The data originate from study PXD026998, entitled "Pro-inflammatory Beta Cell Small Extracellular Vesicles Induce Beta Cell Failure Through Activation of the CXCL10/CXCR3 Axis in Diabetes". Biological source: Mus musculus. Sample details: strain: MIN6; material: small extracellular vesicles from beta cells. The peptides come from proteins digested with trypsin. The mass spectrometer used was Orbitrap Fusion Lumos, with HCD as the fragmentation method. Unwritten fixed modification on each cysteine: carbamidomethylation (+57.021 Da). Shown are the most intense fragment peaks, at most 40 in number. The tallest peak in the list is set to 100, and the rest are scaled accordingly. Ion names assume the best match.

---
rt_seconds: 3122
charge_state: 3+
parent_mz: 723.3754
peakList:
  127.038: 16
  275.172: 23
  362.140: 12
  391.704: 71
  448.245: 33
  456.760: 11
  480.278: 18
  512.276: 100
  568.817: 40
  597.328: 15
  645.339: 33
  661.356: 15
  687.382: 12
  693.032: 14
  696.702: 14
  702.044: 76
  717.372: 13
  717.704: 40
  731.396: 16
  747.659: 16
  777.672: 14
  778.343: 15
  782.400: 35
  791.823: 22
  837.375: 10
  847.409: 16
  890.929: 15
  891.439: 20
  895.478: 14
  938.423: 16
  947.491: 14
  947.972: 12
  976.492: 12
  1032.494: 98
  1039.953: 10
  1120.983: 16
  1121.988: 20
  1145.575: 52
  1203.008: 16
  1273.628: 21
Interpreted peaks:
275.172: y3
391.704: b6(2+)
448.245: b7(2+)
512.276: b8(2+)
568.817: b9(2+)
597.328: b10(2+)
645.339: b5
661.356: b11(2+)
687.382: y7
702.044: prec-64(3+)
717.372: prec-18(3+)
717.704: prec-17(3+)
782.400: b6
847.409: y8
890.929: b15(2+)
895.478: b7
1032.494: y10
1145.575: y11
1273.628: y12
Possible sequences:
- M(ox)REIVHIQIGQCGNQIGAK, very strong
Modifications: oxidation on M1
Elemental formula: C90H154N30O28S2
Theoretical neutral mass: 2167.0990 Da
Cleavages seen: 10 of 18
From protein: Tubulin beta-1 chain (Tubb1, A2AQ07)
Position in protein: 1-19
Protein's organism: Mus musculus
Order not fixed by the main ion series: M1-V5, G13-Q15, G17-K19